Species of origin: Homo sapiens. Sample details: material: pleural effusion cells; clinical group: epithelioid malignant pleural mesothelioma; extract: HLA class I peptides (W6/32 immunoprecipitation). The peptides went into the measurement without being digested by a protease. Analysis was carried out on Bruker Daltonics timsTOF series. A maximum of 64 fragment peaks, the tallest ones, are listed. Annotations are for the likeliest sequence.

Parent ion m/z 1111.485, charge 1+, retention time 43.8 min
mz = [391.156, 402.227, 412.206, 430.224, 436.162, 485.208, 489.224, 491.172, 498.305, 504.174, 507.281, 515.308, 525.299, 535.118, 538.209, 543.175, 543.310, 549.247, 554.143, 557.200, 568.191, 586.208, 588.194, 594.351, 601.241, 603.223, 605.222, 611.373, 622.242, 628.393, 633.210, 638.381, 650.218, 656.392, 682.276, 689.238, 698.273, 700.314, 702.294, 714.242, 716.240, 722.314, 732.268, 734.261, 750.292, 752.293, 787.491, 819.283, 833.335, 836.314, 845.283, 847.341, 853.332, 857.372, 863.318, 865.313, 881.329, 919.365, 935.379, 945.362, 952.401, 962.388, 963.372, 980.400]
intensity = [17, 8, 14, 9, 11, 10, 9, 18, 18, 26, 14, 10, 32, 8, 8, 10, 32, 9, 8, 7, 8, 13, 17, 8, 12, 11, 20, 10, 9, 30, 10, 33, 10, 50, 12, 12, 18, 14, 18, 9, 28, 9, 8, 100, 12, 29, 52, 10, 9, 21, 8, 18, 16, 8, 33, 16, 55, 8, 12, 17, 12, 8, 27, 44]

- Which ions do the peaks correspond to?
  internal NEF 391.156, b4 491.172, internal EMEN 504.174, y4 507.281, b5-NH3 588.194, b5 605.222, b6 734.261, a7 853.332, b7-H2O 863.318, b7 881.329, a8 952.401, b8-H2O 962.388, b8-NH3 963.372, b8 980.400

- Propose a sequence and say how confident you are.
  TEMENEFVL (confidence 99%)

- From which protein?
  Keratin, type II cytoskeletal 8 (KRT8, P05787), residues 187 to 195.

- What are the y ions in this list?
  y4.

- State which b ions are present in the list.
  b4, b5, b6, b7 and b8.